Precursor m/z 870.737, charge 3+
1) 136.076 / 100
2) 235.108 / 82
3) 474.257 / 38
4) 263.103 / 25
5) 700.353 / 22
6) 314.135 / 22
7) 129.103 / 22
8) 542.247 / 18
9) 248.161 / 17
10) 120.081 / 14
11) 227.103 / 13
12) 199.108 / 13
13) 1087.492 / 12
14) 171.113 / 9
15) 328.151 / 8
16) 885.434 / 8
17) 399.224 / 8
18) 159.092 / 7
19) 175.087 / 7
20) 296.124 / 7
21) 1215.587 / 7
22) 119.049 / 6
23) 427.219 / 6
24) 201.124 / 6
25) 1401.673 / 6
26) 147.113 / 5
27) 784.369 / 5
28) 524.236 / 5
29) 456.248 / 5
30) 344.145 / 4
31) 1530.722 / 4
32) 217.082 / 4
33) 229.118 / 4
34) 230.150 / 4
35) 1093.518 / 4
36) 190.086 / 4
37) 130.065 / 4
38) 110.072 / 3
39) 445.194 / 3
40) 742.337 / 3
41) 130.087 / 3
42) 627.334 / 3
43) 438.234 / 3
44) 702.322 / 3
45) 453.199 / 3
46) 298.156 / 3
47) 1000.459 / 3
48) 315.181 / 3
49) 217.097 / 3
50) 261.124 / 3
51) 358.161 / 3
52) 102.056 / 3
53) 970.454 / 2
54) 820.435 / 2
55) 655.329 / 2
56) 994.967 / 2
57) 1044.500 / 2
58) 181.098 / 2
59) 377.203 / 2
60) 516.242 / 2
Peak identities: 102.056 immonium E; 120.081 immonium F; 129.103 y1-H2O+; 130.087 y1-NH3+; 136.076 immonium Y; 147.113 y1+; 159.092 immonium W; 171.113 internal PT-CO; 181.098 internal PT-H2O; 199.108 internal PT; 217.082 internal TD; 227.103 internal PE; 229.118 y4-NH3++; 230.150 y2-H2O+; 235.108 a2+; 248.161 y2+; 261.124 internal YP; 263.103 b2+; 296.124 internal PTD-H2O; 314.135 internal PTD; 315.181 internal WK; 328.151 internal PET; 344.145 internal DID; 358.161 internal DIE; 377.203 y3+; 427.219 internal PTDI; 445.194 internal TDID; 453.199 internal PEPE; 456.248 y4-H2O+; 474.257 y4+; 542.247 internal PTDID; 655.329 internal PTDIDI; 700.353 y6+; 885.434 y8+; 1000.459 y9+; 1044.500 y18++; 1087.492 y10+; 1215.587 y11+; 1401.673 y12+; 1530.722 y13+
Interpretation: DFYPTDIDIEWKSN[+0.9840]GQPEPETK - 0.99
Modified residues: deamidation on N14
Monoisotopic mass: 2609.1809 Da
Matched intensity: 87%
Backbone bonds with an ion: 13 of 21
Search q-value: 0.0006
Measured neutral mass: 2609.189 Da

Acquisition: The biological material was derived from Equus caballus. The digestion used trypsin. Spectra from Q Exactive.